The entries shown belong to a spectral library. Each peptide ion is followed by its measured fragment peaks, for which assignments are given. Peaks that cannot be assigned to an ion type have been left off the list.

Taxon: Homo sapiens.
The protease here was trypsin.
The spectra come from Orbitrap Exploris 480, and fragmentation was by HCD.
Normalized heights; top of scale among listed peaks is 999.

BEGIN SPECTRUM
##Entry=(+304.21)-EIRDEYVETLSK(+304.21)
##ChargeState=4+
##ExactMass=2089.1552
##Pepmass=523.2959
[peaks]
[136.076, 276] Imm-Y
[305.214, 306] tag ion
[434.256, 186] b1
[451.319, 999] y1
[474.259, 180] b5++
[538.351, 526] y2
[555.791, 302] b6++
[605.324, 136] b7++
[669.846, 267] b8++
[711.363, 165] b9-H2O++
[720.369, 77] b9++
END SPECTRUM
Probability correct: 99%

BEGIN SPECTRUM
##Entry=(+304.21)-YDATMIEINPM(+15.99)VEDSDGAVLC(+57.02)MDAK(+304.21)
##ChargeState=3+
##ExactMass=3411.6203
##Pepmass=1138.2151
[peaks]
[136.076, 106] Imm-Y
[212.103, 83] internal NP
[228.134, 64] internal IN
[243.134, 122] internal IE
[244.093, 71] internal DGA
[245.095, 681] internal PM(+15.99)
[274.123, 64] internal LC(+57.02)
[305.214, 170] tag ion
[344.164, 301] internal PM(+15.99)V
[359.138, 80] internal NPM(+15.99)
[407.106, 60] internal C(+57.02)MD
[440.284, 78] a1
[451.320, 585] y1
[468.278, 161] b1
[473.206, 161] internal PM(+15.99)VE
[522.357, 576] y2
[583.304, 389] b2
[588.232, 196] internal PM(+15.99)VED
[626.348, 60] a3
[637.384, 350] y3
[654.341, 269] b3
[737.377, 213] b4-H2O
[755.389, 742] b4
[768.424, 281] y4
[858.436, 134] a5
[868.418, 146] b5-H2O
[886.429, 999] b5
[928.454, 563] y5
[999.514, 614] b6
[1041.540, 570] y6
[1128.556, 982] b7
[1140.607, 203] y7
[1241.641, 324] b8
[1268.665, 121] y9
[1355.683, 340] b9
[1383.699, 60] y10
[1470.728, 73] y11
END SPECTRUM
Probability correct: 99%

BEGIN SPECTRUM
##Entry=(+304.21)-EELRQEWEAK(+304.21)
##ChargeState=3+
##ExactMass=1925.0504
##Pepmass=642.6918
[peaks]
[112.087, 133] Imm-R-NH3
[159.092, 578] Imm-W
[305.214, 490] tag ion
[416.746, 137] b4++
[434.257, 402] b1
[451.320, 999] y1
[522.357, 563] y2
[535.304, 117] a2
[545.296, 234] b6++
[563.299, 597] b2
[633.390, 124] y3-H2O
[651.400, 376] y3
[676.384, 233] b3
[682.388, 231] y8++
[702.857, 233] b8++
[815.459, 253] b4-NH3
[837.478, 252] y4
[943.518, 157] b5-NH3
[1072.560, 241] b6-NH3
[1376.714, 132] a8
[1404.711, 169] b8
END SPECTRUM
Probability correct: 99%

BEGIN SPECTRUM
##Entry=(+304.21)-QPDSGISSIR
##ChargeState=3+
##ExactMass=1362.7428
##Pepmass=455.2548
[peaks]
[112.087, 50] Imm-R-NH3
[158.092, 139] y1-NH3
[175.119, 422] y1
[271.176, 88] y2-NH3
[282.109, 65] internal PDS-H2O
[300.119, 45] internal PDS
[305.214, 280] tag ion
[358.209, 43] y3-NH3
[375.235, 103] y3
[405.278, 209] a1
[433.273, 999] b1
[445.241, 50] y4-NH3
[462.267, 668] y4
[575.351, 113] y5
[632.373, 179] y6
[645.352, 66] b3
[719.405, 312] y7
[771.395, 57] b5-H2O
[789.404, 74] b5
[816.422, 67] y8-H2O
[834.432, 98] y8
END SPECTRUM
Probability correct: 99%

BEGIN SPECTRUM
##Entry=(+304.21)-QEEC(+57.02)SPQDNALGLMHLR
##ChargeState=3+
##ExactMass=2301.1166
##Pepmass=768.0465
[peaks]
[110.071, 767] Imm-H
[158.092, 129] y1-NH3
[175.119, 602] y1
[288.203, 157] y2
[305.214, 741] tag ion
[341.145, 376] internal PQD
[425.262, 226] y3
[433.273, 551] b1
[556.302, 253] y4
[562.315, 501] b2
[669.386, 156] y5
[691.358, 626] b3
[709.384, 118] y6-NH3
[726.407, 999] y6
[823.393, 222] a4
[839.493, 483] y7
[851.388, 509] b4
[910.424, 275] a5
[910.530, 199] y8
[920.407, 211] b5-H2O
[938.420, 718] b5
[1024.573, 317] y9
[1139.600, 330] y10
[1250.632, 150] y11-NH3
[1364.715, 223] y12
END SPECTRUM
Probability correct: 99%